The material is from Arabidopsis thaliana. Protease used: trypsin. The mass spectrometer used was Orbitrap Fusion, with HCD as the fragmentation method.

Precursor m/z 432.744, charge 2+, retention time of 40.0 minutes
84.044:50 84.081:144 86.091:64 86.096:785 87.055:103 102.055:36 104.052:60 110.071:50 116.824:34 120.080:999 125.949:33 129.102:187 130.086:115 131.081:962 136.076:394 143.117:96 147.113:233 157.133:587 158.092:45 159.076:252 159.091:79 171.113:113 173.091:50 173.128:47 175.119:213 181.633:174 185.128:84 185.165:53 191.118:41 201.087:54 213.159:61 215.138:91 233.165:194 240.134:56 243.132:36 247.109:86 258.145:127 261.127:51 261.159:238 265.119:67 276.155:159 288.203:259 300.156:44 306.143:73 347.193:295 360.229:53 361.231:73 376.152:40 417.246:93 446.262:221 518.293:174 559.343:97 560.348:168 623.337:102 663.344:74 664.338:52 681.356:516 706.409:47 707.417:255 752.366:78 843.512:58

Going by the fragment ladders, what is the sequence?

The neutral mass is 863.473 Da for the 2+ precursor at m/z 432.744.

y series (read from the C-terminus; start 19.018, water plus a proton):
y1 147.113: +128.095 = K
y2 276.155: +129.042 = E
y3 347.193: +71.038 = A
y4 446.262: +99.069 = V
y5 559.343: +113.081 = L/I
y6 706.409: +147.066 = F
What remains between the final y ion and the whole peptide (MH+)? 158.07 = a gap (could be A + S, or G + T, in either order)

b series from the N-terminal end, starting value H+ (1.007):
b2 159.076: +158.069 = a gap (could be A + S, or G + T, in either order)
b3 306.143: +147.067 = F
b5 518.293: +212.150 = a gap (could be L/I + V, in either order)
The gap from the last b ion to the whole peptide (MH+, less water) is 328.18, which corresponds to an unassigned stretch

Partial sequence: <158.069>FLVAEK. Each L may be isoleucine.

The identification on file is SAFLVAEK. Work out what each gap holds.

Gap 158.069 -> SA (158.069)
Total: 863.475 Da calculated, 863.473 Da from the precursor.

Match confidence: 0.99
Peak labels:
120.080,imm(F)
131.081,a2
86.096,imm(L/I)
347.193,y3
159.076,b2
261.159,int(FL)
147.113,y1
446.262,y4
233.165,int(FL-CO)
129.102,y1-H2O
518.293,b5
276.155,y2
84.081,imm(K-NH3)
258.145,y2-H2O
130.086,y1-NH3
171.113,int(VA)
559.343,y5
143.117,int(VA-CO)
306.143,b3
213.159,int(LV)
201.087,int(AE)
360.229,int(FLV)
185.165,int(LV-CO)
173.091,int(AE-CO)
84.044,imm(E-H2O)
706.409,y6
300.156,int(VAE)
102.055,imm(E)